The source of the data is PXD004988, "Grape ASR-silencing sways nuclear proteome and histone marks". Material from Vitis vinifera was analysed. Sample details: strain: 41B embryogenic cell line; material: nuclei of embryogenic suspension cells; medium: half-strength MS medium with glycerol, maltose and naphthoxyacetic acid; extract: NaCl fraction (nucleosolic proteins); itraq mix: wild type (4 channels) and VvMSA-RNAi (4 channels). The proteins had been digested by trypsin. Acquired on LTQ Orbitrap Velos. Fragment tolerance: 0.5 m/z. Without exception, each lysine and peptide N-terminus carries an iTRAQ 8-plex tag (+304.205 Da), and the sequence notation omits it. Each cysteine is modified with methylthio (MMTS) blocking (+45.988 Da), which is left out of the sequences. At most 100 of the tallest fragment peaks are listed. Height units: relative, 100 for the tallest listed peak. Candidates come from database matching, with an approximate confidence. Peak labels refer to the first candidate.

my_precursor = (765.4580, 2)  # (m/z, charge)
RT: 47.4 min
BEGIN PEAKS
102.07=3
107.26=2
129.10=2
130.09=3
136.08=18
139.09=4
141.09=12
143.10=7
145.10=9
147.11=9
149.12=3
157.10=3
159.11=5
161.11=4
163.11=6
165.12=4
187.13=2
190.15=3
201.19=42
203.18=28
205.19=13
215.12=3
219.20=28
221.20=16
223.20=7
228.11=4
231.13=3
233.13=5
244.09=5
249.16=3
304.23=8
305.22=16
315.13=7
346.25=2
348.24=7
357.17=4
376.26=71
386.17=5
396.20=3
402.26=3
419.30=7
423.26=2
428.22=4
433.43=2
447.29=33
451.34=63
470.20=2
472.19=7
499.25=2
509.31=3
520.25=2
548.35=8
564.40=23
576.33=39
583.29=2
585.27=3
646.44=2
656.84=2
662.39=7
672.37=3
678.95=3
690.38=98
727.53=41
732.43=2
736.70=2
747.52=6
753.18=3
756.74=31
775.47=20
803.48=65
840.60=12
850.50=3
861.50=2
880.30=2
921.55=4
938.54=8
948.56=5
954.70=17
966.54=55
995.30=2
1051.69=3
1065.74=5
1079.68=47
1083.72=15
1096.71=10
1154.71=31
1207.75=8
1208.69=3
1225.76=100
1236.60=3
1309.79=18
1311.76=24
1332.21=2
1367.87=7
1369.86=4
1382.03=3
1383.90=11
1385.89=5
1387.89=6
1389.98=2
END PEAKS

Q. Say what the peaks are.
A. 451.34 (y1 +K), 564.40 (y2 +I), 727.53 (y3 +Y), 840.60 (y4 +I), 954.70 (y5 +N), 1083.72 (y6 +E), 1154.71 (y7 +A), 376.26 (b1 +A), 447.29 (b2 +A), 576.33 (b3 +E), 690.38 (b4 +N), 803.48 (b5 +I), 966.54 (b6 +Y), 1079.68 (b7 +I), 1065.74 (y6-H2O), 672.37 (b4-H2O), 948.56 (b6-H2O), 348.24 (a1), 419.30 (a2), 548.35 (a3), 662.39 (a4), 775.47 (a5), 938.54 (a6), 756.74 (precursor-H2O++), 136.08 (immonium Y)

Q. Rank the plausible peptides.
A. AAENIYIK - 99%

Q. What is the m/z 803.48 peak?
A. m/z 803.48 corresponds to b5, i.e. the first 5 residues (AAENI), charge 1+.